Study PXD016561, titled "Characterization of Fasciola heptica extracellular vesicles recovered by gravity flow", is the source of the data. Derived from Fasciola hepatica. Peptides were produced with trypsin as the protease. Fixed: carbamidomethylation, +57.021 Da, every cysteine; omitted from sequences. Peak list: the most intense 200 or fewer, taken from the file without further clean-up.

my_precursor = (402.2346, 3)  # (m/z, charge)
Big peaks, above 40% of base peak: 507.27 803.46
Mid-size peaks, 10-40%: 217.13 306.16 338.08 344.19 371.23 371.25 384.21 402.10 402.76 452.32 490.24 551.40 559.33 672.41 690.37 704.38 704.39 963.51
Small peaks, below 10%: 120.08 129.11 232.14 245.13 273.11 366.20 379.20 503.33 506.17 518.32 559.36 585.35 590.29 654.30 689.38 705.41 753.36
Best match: KIPLVM(+15.99)QFGR
Estimated confidence: confident
Chemical formula: C55H93N15O13S | Monoisotopic mass: 1203.6798 Da | Bond coverage: 6 of 9 | Protein match: UMA domain-containing protein (D915_004446, A0A4E0RAK9) | Protein positions: 26-35 | Measured neutral mass: 1203.682 Da | Residues the ladder does not order: K1-I2, P3-L4, G9-R10
Peaks accounted for: 507.27 (y4+), 963.51 (y8+), 551.40 (b5+), 452.32 (b4+), 490.24 (y4-NH3+), 379.20 (y3+), 654.30 (y5+), 120.08 (immonium F), 232.14 (y2+), 753.36 (y6+)